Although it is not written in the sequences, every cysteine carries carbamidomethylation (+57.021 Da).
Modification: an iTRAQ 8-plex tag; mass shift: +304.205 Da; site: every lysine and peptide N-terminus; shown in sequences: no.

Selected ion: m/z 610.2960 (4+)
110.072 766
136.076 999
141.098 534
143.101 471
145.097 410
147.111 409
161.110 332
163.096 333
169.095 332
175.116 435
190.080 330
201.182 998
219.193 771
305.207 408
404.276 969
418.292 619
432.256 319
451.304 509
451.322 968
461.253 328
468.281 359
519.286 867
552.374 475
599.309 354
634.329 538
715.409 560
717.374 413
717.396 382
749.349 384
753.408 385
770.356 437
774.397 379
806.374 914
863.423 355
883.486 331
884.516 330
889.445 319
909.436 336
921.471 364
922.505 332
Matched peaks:
y1: 175.116
y6: 717.374
y7: 774.397
b1: 418.292
Peptide: LAGGSTGGNSSGSVGGGGGPSNMLR
P(correct): 0.60
Measured neutral mass: 2437.155 Da

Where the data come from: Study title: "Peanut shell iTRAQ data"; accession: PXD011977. In terms of species, the sample is from Arachis hypogaea. The sample: run type: fraction series; material: shell; extract: high-pH reversed-phase peptide fraction; itraq channels: mixed treatment conditions. Proteins were cut into peptides with trypsin. Which instrument? TripleTOF 5600.